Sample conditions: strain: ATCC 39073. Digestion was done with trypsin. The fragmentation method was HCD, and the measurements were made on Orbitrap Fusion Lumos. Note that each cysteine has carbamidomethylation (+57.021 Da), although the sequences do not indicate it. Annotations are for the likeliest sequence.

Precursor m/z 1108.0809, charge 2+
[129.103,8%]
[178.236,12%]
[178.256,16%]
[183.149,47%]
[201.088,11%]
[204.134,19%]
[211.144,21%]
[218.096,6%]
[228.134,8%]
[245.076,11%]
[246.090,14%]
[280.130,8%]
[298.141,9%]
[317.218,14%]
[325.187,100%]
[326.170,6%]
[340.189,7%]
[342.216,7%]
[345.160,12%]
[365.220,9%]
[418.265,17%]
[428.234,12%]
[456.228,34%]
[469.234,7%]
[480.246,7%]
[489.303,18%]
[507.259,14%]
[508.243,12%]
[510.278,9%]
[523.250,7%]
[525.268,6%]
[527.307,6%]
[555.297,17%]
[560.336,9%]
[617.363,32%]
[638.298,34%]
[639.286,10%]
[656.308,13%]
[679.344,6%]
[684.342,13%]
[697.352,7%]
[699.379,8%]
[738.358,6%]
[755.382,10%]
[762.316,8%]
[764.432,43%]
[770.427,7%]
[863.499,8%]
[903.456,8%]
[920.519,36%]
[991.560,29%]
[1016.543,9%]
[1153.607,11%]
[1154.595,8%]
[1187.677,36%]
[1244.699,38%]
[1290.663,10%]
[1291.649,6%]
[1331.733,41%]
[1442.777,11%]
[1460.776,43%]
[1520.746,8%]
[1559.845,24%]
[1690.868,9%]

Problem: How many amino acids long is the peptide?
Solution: Its length is 23 residues.

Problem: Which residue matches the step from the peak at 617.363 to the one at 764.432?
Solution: A residue mass of 147.068, that of phenylalanine (F), matches the observed gap of 147.069.

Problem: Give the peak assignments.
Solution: y2 (204.134), y3 (317.218), y4 (418.265), y5 (489.303), y6 (560.336), y7 (617.363), y8 (764.432), y9 (863.499), y10 (920.519), y11 (991.560), y13 (1187.677), y14 (1244.699), y15 (1331.733), y16 (1460.776), y17 (1559.845), y18 (1690.868), b2 (201.088), b3 (298.141), b5 (525.268), b6 (656.308), b7 (755.382), y1-H2O (129.103), y16-H2O (1442.777), b3-H2O (280.130), b5-H2O (507.259), b5-NH3 (508.243), b6-H2O (638.298), b6-NH3 (639.286), b7-NH3 (738.358), int(PI-CO) (183.149), int(PI) (211.144), int(NM-CO) (218.096), int(IN) (228.134), int(NM) (246.090), int(PIN) (325.187), int(NMV) (345.160), int(PINM) (456.228), int(PINMV) (555.297), int(PINMVE) (684.342)

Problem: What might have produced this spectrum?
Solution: EAPINMVESGPVAGVFGAATLGK (very high)

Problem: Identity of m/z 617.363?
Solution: The identity of the m/z 617.363 peak is y7: the last 7 residues (GAATLGK), charge 1+.